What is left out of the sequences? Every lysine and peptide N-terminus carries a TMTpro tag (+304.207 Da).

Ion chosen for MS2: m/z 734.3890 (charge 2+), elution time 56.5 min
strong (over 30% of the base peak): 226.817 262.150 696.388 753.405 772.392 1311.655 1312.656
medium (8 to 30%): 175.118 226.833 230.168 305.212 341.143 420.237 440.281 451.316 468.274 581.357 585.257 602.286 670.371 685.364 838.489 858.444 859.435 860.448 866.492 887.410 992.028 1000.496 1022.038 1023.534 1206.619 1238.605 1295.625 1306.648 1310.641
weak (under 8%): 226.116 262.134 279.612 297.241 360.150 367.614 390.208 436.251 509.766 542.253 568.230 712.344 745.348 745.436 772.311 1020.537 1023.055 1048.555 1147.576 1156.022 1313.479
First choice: YLN(+0.98)GIPQDSR
Estimated confidence: high, 99%
Modified residues: deamidation on N3 | Formula: C58[13C]7H103N15[15N]2O21 | Mass error: -3.8 ppm | Intensity explained: 47% | Backbone bonds with an ion: 7 of 9 | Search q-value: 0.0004 | Stretches of unproven order: P6-D8
Annotated peaks:
y(1)	175.118
y(2)	262.150
y(5)	602.286
y(7)	772.392
y(8)	887.410
y(9)	1000.496
b(1)	468.274
b(2)	581.357
b(3)	696.388
b(4)	753.405
b(5)	866.492
b(8)	1206.619
y(3)-NH3	360.150
y(5)-NH3	585.257
a(1)	440.281
a(5)	838.489
int. PQ	226.116
int. PQD	341.143
whole tag	305.212

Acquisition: Enzymatic digestion was performed using trypsin. The instrument was Orbitrap Fusion Lumos.